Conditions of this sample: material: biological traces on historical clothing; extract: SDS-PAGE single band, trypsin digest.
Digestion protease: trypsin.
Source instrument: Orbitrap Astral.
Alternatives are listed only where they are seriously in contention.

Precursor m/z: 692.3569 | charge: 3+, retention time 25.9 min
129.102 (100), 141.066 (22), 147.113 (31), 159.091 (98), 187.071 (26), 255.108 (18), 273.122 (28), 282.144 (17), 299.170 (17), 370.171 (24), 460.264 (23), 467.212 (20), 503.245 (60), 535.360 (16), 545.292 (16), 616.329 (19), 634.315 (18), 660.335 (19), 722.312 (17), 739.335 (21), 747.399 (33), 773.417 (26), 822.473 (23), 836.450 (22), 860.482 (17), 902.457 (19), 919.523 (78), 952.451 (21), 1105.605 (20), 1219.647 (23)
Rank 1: QGLGEGNTVNWPATDKFIK (confidence 90%)
Mods: none
Calculated monoisotopic mass: 2074.0484 Da
Matched intensity: 65%
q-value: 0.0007
Order taken from the database: Q1-L3, G4-V9, A13-D15, K16-I18
Marked peaks: y1-H2O = 129.102 | y1 = 147.113 | immonium W = 159.091 | int GE = 187.071 | int GNT-H2O = 255.108 | int GNT = 273.122 | b3-NH3 = 282.144 | b3 = 299.170 | y8²⁺ = 460.264 | y4 = 535.360 | int PATDKF = 660.335 | b8-H2O = 739.335 | y7 = 822.473 | y8 = 919.523 | b10-H2O = 952.451 | y9 = 1105.605 | y10 = 1219.647